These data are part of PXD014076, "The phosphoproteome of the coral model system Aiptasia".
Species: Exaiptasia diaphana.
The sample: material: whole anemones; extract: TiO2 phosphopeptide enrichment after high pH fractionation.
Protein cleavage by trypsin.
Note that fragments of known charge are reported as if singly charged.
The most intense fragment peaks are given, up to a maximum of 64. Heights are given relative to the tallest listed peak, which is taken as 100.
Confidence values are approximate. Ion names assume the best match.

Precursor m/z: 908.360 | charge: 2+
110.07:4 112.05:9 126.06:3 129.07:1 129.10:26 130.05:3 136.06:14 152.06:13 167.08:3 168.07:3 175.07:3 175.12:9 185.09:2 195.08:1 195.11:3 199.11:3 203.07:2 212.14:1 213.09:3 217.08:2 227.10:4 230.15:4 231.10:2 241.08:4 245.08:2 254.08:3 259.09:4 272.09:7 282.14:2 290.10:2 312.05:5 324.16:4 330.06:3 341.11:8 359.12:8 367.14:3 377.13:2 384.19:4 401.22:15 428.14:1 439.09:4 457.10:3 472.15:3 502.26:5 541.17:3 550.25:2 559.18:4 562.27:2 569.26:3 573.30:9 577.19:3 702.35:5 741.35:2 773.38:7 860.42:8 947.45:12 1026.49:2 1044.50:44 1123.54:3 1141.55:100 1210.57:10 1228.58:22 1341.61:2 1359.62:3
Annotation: 175.12 y1 +R, 401.22 y3 +PE, 502.26 y4 +T, 573.30 y5 +A, 702.35 y6 +E, 773.38 y7 +A, 860.42 y8 +S, 947.45 y9 +S, 1044.50 y10 +P, 1141.55 y11 +P, 1228.58 y12 +S, 1359.62 y13 +M, 175.07 b2 +SS, 290.10 b3 +D, 457.10 b4 +S[+79.9663], 384.19 y3-17, 1026.49 y10-18, 1123.54 y11-18, 562.27 y11-18^2, 1210.57 y12-18, 1341.61 y13-18, 272.09 b3-18, 359.12 b4-98, 439.09 b4-18, 577.19 b6-98, 167.08 SP-18 internal, 185.09 SP internal, 195.11 PP internal, 199.11 TP internal, 203.07 SD internal, 227.10 PE internal, 282.14 SPP internal, 569.26 PPSSAE internal
Top hit: SSDS[+79.9663]MSPPSSAEATPER
Conf.: highly likely
Calculated mass: 1814.7030 Da
Backbone bonds with an ion: 14 of 16
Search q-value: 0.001
Order taken from the database: P15-E16